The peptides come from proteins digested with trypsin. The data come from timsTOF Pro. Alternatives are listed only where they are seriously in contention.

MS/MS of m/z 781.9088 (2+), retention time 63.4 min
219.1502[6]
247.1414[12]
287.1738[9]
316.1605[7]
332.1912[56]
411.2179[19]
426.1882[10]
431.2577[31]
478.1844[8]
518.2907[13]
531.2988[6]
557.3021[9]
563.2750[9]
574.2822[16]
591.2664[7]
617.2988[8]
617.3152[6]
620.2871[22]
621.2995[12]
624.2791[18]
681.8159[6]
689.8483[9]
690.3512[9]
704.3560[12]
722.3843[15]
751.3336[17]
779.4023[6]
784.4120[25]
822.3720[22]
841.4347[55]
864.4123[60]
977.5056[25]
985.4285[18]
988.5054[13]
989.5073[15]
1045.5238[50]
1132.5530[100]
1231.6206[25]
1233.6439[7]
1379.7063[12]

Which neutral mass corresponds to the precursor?
1561.803 Da = 2 × (m/z − 1.00728).

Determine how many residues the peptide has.
It contains 14 residues.

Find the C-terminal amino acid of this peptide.
Lysine, i.e. K.

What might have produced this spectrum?
- AIFVSGFGPLYTYK, probability 0.99

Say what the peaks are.
247.1414 [int FV], 332.1912 [b3], 411.2179 [y3], 431.2577 [b4], 518.2907 [b5], 557.3021 [b6-H2O], 574.2822 [y4], 689.8483 [y12²⁺], 690.3512 [y12²⁺ iso1], 722.3843 [b7], 779.4023 [b8], 784.4120 [y6], 841.4347 [y7], 988.5054 [y8], 989.5073 [y8 iso1], 1045.5238 [y9], 1132.5530 [y10], 1231.6206 [y11]
Likely interfering peptide: LPC[Carbamidomethyl]VFIC[Carbamidomethyl]ENNLYAMGTSAER (3+, m/z 782.35): 563.2750 [y5], 751.3336 [y7], 822.3720 [y8], 985.4285 [y9]